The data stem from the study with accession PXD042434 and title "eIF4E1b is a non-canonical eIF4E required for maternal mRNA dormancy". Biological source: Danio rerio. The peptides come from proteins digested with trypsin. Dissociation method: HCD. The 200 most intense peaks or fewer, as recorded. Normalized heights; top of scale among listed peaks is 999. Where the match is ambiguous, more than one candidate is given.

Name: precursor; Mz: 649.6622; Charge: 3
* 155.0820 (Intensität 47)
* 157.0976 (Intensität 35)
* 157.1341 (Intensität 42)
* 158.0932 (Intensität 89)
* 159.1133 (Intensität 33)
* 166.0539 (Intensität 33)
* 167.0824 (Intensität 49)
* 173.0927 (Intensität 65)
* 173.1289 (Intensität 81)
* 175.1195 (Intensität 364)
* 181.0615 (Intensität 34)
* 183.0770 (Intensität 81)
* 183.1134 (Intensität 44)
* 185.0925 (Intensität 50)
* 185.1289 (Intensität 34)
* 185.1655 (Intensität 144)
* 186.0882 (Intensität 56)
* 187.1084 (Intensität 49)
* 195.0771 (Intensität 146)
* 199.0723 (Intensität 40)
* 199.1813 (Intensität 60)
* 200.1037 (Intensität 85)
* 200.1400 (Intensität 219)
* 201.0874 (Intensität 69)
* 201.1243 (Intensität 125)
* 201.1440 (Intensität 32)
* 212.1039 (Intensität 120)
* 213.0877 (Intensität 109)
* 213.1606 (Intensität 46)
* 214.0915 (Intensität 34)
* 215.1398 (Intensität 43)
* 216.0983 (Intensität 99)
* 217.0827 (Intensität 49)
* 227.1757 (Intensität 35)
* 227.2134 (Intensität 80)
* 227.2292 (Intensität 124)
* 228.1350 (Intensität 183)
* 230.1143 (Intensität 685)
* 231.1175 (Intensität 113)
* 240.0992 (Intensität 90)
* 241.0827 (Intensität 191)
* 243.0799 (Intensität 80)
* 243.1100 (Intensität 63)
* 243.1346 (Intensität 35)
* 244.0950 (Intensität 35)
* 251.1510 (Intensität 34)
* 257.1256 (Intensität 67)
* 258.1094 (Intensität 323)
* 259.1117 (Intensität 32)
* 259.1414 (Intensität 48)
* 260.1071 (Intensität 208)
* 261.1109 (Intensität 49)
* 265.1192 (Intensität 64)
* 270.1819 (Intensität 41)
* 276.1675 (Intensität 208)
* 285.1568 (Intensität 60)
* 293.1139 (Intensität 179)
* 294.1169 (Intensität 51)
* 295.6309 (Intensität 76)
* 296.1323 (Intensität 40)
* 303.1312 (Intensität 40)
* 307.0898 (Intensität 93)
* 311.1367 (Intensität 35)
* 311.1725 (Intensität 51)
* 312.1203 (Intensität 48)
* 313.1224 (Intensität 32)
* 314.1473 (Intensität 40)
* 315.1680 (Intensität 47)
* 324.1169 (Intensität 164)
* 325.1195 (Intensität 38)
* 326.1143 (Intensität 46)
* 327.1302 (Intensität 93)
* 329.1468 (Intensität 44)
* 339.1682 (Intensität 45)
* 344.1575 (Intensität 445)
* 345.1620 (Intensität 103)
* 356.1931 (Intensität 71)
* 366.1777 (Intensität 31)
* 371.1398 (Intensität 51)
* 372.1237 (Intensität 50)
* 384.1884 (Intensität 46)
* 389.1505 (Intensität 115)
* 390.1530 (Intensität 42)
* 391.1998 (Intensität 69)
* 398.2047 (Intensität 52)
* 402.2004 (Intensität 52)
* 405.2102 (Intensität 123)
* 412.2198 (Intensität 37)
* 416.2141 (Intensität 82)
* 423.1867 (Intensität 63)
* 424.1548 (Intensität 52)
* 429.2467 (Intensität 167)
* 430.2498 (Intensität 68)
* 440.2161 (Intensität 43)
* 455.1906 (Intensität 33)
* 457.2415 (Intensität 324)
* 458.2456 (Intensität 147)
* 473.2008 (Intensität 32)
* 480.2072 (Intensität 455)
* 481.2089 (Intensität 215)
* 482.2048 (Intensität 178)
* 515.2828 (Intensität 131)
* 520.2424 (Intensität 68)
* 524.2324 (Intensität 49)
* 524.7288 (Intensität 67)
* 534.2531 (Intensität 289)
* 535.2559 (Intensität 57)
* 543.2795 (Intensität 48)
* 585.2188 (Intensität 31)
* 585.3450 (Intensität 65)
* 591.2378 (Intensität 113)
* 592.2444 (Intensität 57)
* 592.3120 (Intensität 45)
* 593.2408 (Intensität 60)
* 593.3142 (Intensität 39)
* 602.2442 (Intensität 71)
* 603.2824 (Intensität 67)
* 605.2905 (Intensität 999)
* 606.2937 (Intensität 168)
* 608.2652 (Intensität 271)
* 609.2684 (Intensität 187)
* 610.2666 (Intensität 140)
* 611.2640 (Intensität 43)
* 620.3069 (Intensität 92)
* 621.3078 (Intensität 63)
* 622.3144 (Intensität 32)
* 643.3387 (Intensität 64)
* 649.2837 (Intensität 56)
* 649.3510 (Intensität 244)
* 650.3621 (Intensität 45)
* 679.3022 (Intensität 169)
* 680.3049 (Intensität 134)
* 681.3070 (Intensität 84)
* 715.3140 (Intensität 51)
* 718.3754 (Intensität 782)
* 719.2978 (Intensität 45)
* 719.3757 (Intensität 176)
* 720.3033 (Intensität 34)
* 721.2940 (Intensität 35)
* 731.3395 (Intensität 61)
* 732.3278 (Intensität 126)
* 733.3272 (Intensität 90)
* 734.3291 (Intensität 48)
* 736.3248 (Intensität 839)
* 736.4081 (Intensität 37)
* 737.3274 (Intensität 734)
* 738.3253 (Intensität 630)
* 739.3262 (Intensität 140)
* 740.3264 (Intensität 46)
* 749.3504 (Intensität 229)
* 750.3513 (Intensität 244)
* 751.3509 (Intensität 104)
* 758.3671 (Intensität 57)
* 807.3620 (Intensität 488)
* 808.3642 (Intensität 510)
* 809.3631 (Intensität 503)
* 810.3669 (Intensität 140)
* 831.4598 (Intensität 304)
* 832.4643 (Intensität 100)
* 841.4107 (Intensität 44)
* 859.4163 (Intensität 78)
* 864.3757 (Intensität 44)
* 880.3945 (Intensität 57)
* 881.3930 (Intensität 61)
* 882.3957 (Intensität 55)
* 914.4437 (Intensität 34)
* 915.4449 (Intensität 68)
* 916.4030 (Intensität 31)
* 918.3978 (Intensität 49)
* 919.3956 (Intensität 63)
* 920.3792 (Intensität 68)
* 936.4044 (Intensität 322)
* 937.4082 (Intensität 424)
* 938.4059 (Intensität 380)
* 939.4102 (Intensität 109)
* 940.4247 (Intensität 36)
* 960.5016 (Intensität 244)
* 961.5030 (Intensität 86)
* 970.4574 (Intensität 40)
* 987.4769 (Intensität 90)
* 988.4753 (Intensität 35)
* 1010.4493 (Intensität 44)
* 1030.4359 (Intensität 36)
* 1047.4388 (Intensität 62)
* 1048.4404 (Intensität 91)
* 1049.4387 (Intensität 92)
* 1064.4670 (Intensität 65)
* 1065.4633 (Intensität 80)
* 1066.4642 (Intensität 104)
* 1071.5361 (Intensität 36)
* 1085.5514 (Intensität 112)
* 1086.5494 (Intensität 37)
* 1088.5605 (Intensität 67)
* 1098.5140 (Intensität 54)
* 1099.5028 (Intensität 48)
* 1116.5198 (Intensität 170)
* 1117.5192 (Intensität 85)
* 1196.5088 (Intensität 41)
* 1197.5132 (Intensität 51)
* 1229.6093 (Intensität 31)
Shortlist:
  LSSQVQDTQELLAEETR	99%
Calculated monoisotopic mass: 1945.9593 Da
Matched intensity: 24%
Protein's organism: Danio rerio
Termini: one end was not made by the enzyme
Residues the ladder does not order: L1-S2, S3-Q4
Peaks accounted for: [(158.0932, "y1-NH3"), (173.1289, "a2"), (175.1195, "y1"), (183.1134, "b2-H2O"), (201.1243, "b2"), (259.1414, "y2-NH3"), (276.1675, "y2"), (303.1312, "int(SSQ)"), (315.1680, "int(SQV)"), (356.1931, "int(QVQ)"), (398.2047, "b4-H2O"), (402.2004, "int(SSQV)"), (405.2102, "y3"), (416.2141, "b4"), (473.2008, "int(QDTQ)"), (515.2828, "b5"), (534.2531, "y4"), (535.2559, "y4 M+1"), (605.2905, "y5"), (606.2937, "y5 M+1"), (643.3387, "b6"), (718.3754, "y6"), (719.3757, "y6 M+1"), (758.3671, "b7"), (831.4598, "y7"), (832.4643, "y7 M+1"), (841.4107, "b8-H2O"), (859.4163, "b8"), (960.5016, "y8"), (961.5030, "y8 M+1"), (970.4574, "b9-NH3"), (987.4769, "b9"), (988.4753, "b9 M+1"), (1071.5361, "y9-NH3"), (1088.5605, "y9"), (1098.5140, "b10-H2O"), (1099.5028, "b10-NH3"), (1116.5198, "b10"), (1117.5192, "b10 M+1"), (1229.6093, "b11")]